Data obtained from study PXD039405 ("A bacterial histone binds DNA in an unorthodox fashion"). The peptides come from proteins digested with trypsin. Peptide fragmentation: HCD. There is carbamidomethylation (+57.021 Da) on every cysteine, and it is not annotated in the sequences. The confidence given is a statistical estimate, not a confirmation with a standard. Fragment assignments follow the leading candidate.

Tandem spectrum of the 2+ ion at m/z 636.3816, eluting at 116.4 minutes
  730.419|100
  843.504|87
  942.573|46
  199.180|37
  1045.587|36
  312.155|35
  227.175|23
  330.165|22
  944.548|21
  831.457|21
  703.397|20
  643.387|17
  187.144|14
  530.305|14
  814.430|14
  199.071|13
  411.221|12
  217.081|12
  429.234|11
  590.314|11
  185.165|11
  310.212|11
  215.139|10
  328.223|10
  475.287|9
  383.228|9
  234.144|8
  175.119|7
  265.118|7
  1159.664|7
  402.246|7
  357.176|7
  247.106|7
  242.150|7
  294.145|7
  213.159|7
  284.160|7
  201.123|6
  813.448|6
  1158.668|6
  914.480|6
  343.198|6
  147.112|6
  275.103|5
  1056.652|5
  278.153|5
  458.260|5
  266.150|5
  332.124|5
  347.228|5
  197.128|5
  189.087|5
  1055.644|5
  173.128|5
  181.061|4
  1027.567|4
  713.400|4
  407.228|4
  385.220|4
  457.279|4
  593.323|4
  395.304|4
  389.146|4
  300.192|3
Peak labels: {"y1 +K": 147.112, "y2 +S": 234.144, "y3 +L": 347.228, "y4 +Q": 475.287, "y5 +D": 590.314, "y6 +L": 703.397, "y7 +Q": 831.457, "y8 +L": 944.548, "y9 +T": 1045.587, "y10 +L": 1158.668, "b2 +IL": 227.175, "b3 +T": 328.223, "y4-H2O": 457.279, "y4-NH3": 458.260, "y6-H2O^2": 343.198, "y7-H2O": 813.448, "y7-NH3": 814.430, "y7-H2O^2": 407.228, "y9-H2O": 1027.567, "b3-H2O": 310.212, "a2": 199.180, "int(QLD)": 357.176, "y10+i": 1159.664}
Sequence: ILTLQLDQLSK
Estimated probability: 0.99
Formula: C57H102N14O18; Theoretical neutral mass: 1270.7497 Da; Error: -0.8 ppm; Species: Bdellovibrio bacteriovorus; Observed mass: 1270.749 Da
Further peaks fit a co-eluting peptide: ESIVISLQNLR [z=2] - y1 175.119, b2 217.081, b3 330.165, y3 402.246, b4 429.234, y4 530.305, y5 643.387, y6 730.419, y7 843.504, y8 942.573